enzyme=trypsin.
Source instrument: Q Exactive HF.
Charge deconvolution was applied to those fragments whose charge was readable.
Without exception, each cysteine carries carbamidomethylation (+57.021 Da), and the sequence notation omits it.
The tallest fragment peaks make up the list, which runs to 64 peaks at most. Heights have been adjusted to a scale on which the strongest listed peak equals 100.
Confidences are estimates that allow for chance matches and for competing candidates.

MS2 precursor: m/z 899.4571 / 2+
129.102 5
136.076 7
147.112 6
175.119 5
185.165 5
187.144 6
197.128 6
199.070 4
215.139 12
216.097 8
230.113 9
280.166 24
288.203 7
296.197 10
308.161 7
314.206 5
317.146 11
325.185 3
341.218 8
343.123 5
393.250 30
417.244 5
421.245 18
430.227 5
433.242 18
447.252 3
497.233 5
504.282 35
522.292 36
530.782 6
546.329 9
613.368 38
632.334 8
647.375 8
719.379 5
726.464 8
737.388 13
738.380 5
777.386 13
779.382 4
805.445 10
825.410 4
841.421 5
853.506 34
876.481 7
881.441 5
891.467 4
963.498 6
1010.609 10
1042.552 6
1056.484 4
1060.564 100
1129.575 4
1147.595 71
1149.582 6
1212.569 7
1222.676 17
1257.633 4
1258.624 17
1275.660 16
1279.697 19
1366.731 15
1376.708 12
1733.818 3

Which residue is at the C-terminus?
That is arginine (R).

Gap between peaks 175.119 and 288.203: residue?
The distance between the peaks is 113.084, which fits the residue mass of leucine or isoleucine (L/I), 113.084.

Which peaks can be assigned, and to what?
175.119 y1+
288.203 y2+
417.244 y3+
613.368 y5+
1010.609 y9+
1222.676 y11+
1279.697 y12+
1366.731 y13+
719.379 y14++
199.070 b2-H2O+
343.123 b4-H2O+

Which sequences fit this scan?
#1 ESSGASGPDGVQLPVELR (prob. 0.90)

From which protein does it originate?
Uncharacterized protein (SMACR_01472, A0A8S8ZQB1), residues 764 to 781.

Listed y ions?
y1, y2, y3, y5, y9, y11, y12, y13 and y14.

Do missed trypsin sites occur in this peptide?
No missed sites.

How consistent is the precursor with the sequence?
Against the calculated m/z of 899.4525, the error is +5.1 ppm.